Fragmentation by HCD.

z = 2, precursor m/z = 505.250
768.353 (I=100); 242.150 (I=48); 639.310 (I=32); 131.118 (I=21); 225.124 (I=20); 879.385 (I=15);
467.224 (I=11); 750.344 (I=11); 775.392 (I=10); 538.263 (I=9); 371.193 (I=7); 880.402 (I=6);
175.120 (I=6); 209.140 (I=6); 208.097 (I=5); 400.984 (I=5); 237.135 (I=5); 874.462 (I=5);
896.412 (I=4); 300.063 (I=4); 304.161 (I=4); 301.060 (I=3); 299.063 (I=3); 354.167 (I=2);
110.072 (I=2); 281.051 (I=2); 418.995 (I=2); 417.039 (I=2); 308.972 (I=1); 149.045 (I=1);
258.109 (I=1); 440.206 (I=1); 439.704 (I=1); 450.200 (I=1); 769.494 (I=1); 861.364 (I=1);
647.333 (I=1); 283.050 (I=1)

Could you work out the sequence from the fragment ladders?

The precursor ion at m/z 505.250 carries charge 2+, so its neutral mass is 1008.485 Da.

y ladder, starting at 19.018 for water plus a proton, read from the C-terminus:
y1 175.120: +156.102 = R
y2 304.161: +129.041 = E
y3 467.224: +163.063 = Y
y4 538.263: +71.039 = A
y5 639.310: +101.047 = T
y6 768.353: +129.043 = E
y7 896.412: +128.059 = Q
Going from the last y ion to the whole peptide (MH+): 113.08 = L/I

Reading the b ions from the N-terminus, with a proton (1.007) as the start:
b2 242.150: +241.143 = maybe L/I + Q; order not shown
b3 371.193: +129.043 = E

We match the spectrum to LQETAYER, calculated mass 1008.488 Da. The steps do not tell L from I, so the letters chosen there are not shown by the ladders.

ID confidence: confident, 99%
Annotated peaks:
175.120 → y1
225.124 → b2-NH3
242.150 → b2
258.109 → int QE
304.161 → y2
354.167 → b3-NH3
371.193 → b3
439.704 → y7-H2O++
440.206 → y7-H2O++ M+1
450.200 → y3-NH3
467.224 → y3
538.263 → y4
639.310 → y5
750.344 → y6-H2O
768.353 → y6
879.385 → y7-NH3
896.412 → y7